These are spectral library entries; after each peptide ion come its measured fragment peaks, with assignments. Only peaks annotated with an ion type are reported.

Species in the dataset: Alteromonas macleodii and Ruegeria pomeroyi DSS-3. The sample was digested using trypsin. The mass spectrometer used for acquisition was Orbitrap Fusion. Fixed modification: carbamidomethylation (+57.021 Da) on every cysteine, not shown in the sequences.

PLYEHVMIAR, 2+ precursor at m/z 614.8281
158.092 6 y1-NH3+
175.119 27 y1+
183.149 100 a2+
209.139 6 internal HV-CO
211.144 68 b2+
229.130 5 y2-NH3+
237.134 8 internal HV
246.156 11 y2+
249.098 6 internal EH-H2O
249.159 9 internal LY-CO
265.117 6 internal YE-CO
267.108 9 internal EH
277.151 13 internal LY
293.112 8 internal YE
359.239 10 y3+
363.707 33 y6++
366.177 6 internal EHV
374.207 18 b3+
419.223 6 y7-H2O++
428.229 6 y7++
430.172 15 internal YEH
475.255 6 a4+
490.280 45 y4+
503.249 10 b4+
509.760 23 y8++
529.241 7 internal YEHV
566.305 17 y9++
589.348 51 y5+
612.313 8 a5+
640.307 9 b5+
709.381 5 y6-NH3+
726.406 76 y6+
739.375 6 b6+
837.439 5 y7-H2O+
855.449 55 y7+
870.421 4 b7+
1018.512 91 y8+
1131.602 22 y9+
Probability: 99%

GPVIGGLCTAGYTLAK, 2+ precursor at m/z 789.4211
155.081 88 b2+
169.133 15 internal PV-CO
171.113 6 internal IG
197.128 9 internal PV
212.103 13 internal TAG-H2O
215.139 5 internal TL
218.150 18 y2+
226.155 43 a3+
228.134 13 internal IGG
230.113 12 internal TAG
236.138 6 b3-H2O+
254.149 100 b3+
313.222 6 y3-H2O+
331.233 7 y3+
339.238 28 a4+
367.234 10 b4+
432.281 19 y4+
595.351 6 y5+
652.365 24 y6+
723.407 12 y7+
824.457 16 y8+
984.480 30 y9+
1097.569 7 y10+
1154.588 23 y11+
1211.606 80 y12+
1324.689 29 y13+
Probability: 99%

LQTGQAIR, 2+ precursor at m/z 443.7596
157.133 2 internal AI-CO
158.092 4 y1-NH3+
175.119 29 y1+
185.128 2 internal AI
186.088 3 internal GQ
214.155 2 a2+
225.123 15 b2-NH3+
242.150 18 b2+
257.124 2 internal GQA
269.124 2 internal QTG-H2O
271.177 3 y2-NH3+
287.135 6 internal QTG
288.203 6 y2+
314.181 2 y6-H2O++
342.213 2 y3-NH3+
358.172 7 internal TGQA
359.240 10 y3+
378.212 15 y7-H2O++
470.271 3 y4-NH3+
487.301 5 y4+
527.292 3 y5-NH3+
544.321 23 y5+
627.360 3 y6-H2O+
628.346 4 y6-NH3+
645.368 100 y6+
755.420 5 y7-H2O+
756.401 17 y7-NH3+
773.428 10 y7+
Probability: 99%

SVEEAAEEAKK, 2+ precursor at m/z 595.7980
159.113 100 a2+
173.092 2 internal EA-CO
187.108 41 b2+
200.139 4 internal AK
201.085 2 internal EA
231.098 2 internal EE-CO
241.082 3 internal EE-H2O
259.091 12 internal EE
272.124 2 internal EAA
275.207 8 y2+
312.118 5 internal EEA-H2O
316.150 7 b3+
330.130 8 internal EEA
346.244 10 y3+
401.166 5 internal EEAA
475.288 7 y4+
493.742 16 y9-H2O++
604.328 8 y5+
675.364 16 y6+
746.400 25 y7+
875.443 23 y8+
986.480 7 y9-H2O+
1004.485 39 y9+
Probability: 99%